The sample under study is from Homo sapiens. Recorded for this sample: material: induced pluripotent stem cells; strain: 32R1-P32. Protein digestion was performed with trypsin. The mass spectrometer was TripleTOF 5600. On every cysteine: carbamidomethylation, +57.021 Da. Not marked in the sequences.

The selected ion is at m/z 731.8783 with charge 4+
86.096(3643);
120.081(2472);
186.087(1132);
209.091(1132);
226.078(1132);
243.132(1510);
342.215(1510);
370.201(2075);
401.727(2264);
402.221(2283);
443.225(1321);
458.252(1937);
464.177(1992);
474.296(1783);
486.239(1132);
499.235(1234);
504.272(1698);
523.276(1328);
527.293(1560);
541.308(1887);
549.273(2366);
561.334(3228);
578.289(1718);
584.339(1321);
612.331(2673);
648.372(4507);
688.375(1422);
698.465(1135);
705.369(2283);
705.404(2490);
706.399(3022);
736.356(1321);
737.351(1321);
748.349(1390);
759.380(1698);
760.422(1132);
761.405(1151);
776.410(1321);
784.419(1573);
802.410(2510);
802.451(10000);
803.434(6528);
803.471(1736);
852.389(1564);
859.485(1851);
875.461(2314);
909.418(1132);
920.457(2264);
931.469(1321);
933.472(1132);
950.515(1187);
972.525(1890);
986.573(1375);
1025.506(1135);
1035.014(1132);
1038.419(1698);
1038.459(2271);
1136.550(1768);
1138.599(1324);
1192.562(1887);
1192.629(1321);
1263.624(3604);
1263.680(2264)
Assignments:
ion	m/z
y4	474.30
y5	561.33
y6	648.37
y8	802.45
y8++	401.73
y9	931.47
y10++	523.28
y12	1263.62
y18++	920.46
b7	612.33
b11	972.53
y7-NH3	688.38
y8-H2O	784.42
y21-NH3++	1025.51
int(AGG)	186.09
immonium L/I	86.10
immonium F	120.08
Plausible peptides:
1. AAGGIELFVGGIGPDGHIAFNEPGSSLVSR, 90%
Modified residues: none
Precursor error: +0.4 ppm
Bond coverage: 10 of 29
Source protein: Glucosamine-6-phosphate deaminase 1 (GNPDA1, P46926)
Location: 127-156
Species: Homo sapiens
Neutral mass: 2923.484 Da